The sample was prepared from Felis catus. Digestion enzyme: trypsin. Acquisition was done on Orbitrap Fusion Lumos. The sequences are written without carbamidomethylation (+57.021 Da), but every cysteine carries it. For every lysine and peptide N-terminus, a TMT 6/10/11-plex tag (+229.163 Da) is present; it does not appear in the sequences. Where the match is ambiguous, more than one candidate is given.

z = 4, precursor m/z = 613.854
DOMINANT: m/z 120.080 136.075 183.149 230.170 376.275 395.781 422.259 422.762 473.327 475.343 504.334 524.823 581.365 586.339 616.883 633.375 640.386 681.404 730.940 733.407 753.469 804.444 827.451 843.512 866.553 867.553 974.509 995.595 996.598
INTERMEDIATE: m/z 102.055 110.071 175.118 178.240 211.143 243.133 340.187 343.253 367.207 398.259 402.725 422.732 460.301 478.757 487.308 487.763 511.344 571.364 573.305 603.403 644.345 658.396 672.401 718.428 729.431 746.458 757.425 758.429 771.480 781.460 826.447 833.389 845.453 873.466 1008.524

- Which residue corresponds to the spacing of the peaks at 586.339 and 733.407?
  The difference is 147.068, which corresponds to phenylalanine (F), residue mass 147.068.

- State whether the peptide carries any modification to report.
  No, there is none to report.

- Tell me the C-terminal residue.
  Lysine (K)

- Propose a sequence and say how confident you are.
  * LQDFASTVEALEEGKK (firm)

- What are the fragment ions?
  y1: 376.275
y3++: 395.781
y4++: 460.301
y5++: 524.823
y6++: 581.365
y7++: 616.883
y8++: 681.404
y9++: 730.940
y10++: 781.460
b1: 343.253
b3: 586.339
b4: 733.407
b5: 804.444
y8-H2O++: 672.401
b6-H2O: 873.466
b7-H2O: 974.509
imm. E: 102.055
imm. F: 120.080
whole tag: 230.170